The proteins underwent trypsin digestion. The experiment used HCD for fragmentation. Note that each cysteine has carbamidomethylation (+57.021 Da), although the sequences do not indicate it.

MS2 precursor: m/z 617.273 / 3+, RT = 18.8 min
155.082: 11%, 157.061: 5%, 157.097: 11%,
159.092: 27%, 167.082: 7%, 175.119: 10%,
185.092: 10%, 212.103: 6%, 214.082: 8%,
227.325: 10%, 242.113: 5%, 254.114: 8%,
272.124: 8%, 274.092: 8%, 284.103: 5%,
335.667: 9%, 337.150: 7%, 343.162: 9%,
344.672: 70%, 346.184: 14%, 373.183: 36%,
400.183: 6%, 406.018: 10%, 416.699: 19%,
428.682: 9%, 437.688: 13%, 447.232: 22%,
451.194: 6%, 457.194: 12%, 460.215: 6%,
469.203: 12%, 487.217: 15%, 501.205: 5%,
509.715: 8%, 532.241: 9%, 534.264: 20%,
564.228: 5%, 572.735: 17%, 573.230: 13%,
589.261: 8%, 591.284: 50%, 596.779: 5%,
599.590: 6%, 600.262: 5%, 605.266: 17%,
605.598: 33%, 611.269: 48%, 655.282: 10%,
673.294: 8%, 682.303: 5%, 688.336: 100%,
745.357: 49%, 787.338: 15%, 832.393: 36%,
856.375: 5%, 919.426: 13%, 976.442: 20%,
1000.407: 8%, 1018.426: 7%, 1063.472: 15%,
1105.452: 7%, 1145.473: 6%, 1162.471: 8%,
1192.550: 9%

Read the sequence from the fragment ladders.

Converting the precursor at m/z 617.273 (3+) to neutral mass gives 1848.797 Da.

y ions read from the C-terminal end; the starting point is water plus a proton (19.018):
y1 175.119: +156.101 = R
y3 346.184: +171.065 = a gap that may be G + N (this step gives no order)
y4 447.232: +101.048 = T
y5 534.264: +87.032 = S
y6 591.284: +57.020 = G
y7 688.336: +97.052 = P
y8 745.357: +57.021 = G
y9 832.393: +87.036 = S
y10 919.426: +87.033 = S
y11 976.442: +57.016 = G
y12 1063.472: +87.030 = S
Going from the last y ion to the whole peptide (MH+): 786.33 = a stretch of undetermined residues

b series, reading in from the N-terminus, initial value a proton (1.007):
b2 185.092: +184.085 = a gap that may be P + S (this step gives no order)
b3 272.124: +87.032 = S
b4 343.162: +71.038 = A
b5 400.183: +57.021 = G
b6 487.217: +87.034 = S
b7 673.294: +186.077 = W
b8 787.338: +114.044 = N
b? 1018.426: +231.088 = a stretch of undetermined residues
b? 1105.452: +87.026 = S
b? 1162.471: +57.019 = G

Reading, N- to C-terminus: {184.085}SAGSWNSGSSGPGST{171.065}R (unresolved stretches are given as masses).

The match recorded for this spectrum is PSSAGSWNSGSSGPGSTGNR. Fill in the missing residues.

184.085: PS, 184.085 by calculation
171.065: GN, 171.064 by calculation
Whole peptide: calculated 1848.799 Da, measured 1848.797.

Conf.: confident, 99%
Fragment annotation:
  175.119 y1
  346.184 y3
  447.232 y4
  534.264 y5
  591.284 y6
  688.336 y7
  344.672 y7++
  745.357 y8
  373.183 y8++
  832.393 y9
  416.699 y9++
  919.426 y10
  460.215 y10++
  976.442 y11
  1063.472 y12
  532.241 y12++
  589.261 y13++
  682.303 y14++
  185.092 b2
  272.124 b3
  343.162 b4
  400.183 b5
  487.217 b6
  673.294 b7
  787.338 b8
  1018.426 b11
  1105.452 b12
  1162.471 b13
  335.667 y7-H2O++
  167.082 b2-H2O
  254.114 b3-H2O
  469.203 b6-H2O
  655.282 b7-H2O
  1000.407 b11-H2O
  157.097 a2
  611.269 precursor-H2O+++
  155.082 internal GP
  212.103 internal GPG
  242.113 internal SGP
  159.092 immonium W